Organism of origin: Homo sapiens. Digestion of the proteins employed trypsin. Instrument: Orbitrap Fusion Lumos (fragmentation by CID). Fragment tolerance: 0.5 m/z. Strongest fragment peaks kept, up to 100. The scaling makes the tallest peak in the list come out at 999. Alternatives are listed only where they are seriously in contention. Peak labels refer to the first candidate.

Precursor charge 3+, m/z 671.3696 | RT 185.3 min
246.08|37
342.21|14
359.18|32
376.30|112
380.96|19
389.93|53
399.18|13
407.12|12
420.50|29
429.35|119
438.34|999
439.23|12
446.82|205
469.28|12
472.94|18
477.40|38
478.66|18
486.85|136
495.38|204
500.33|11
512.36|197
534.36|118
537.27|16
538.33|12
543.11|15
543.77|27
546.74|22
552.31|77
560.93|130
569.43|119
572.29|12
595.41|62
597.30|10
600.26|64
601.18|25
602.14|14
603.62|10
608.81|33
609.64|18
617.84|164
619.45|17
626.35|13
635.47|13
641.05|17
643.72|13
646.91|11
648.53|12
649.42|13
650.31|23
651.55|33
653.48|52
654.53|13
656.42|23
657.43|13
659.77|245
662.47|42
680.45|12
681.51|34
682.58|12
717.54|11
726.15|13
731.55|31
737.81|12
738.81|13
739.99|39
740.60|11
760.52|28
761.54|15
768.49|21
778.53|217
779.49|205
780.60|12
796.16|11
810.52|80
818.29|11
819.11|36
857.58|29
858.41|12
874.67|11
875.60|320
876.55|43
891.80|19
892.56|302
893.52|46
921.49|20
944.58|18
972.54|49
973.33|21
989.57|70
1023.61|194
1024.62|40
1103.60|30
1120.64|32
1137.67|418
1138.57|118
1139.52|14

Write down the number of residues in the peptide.
The peptide is 14 residues long.

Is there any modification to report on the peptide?
The answer is yes: a TMT 6/10/11-plex tag on the N-terminus and a TMT 6/10/11-plex tag on K14.

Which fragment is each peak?
438.34,y6²⁺
1137.67,b8
875.60,y6
892.56,b6
778.53,y5
446.82,b6²⁺
495.38,y7²⁺
512.36,b7²⁺
1023.61,b7
617.84,b9²⁺ or y9²⁺
560.93,y8²⁺
569.43,b8²⁺
534.36,y3
1138.57,b8 M+1
376.30,y1
989.57,y7
389.93,y5²⁺
893.52,b6 M+1
876.55,y6 M+1
662.47,b4-H2O
1024.62,b7 M+1
739.99,b11²⁺
477.40,y2
819.11,b13²⁺
681.51,y4
1120.64,y8
1103.60,y8-NH3
857.58,y6-H2O
760.52,y5-H2O
768.49,b12²⁺
761.54,y5-H2O M+1
682.58,y4 M+1
858.41,y6-H2O M+1

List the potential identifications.
  (+229.16)-SFDTVIMNPPFGTK(+229.16) (prob. 99%)

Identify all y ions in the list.
y1, y2, y3, y4, y5, y6, y7 and y8.

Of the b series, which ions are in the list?
b6, b7, b8, b11, b12 and b13.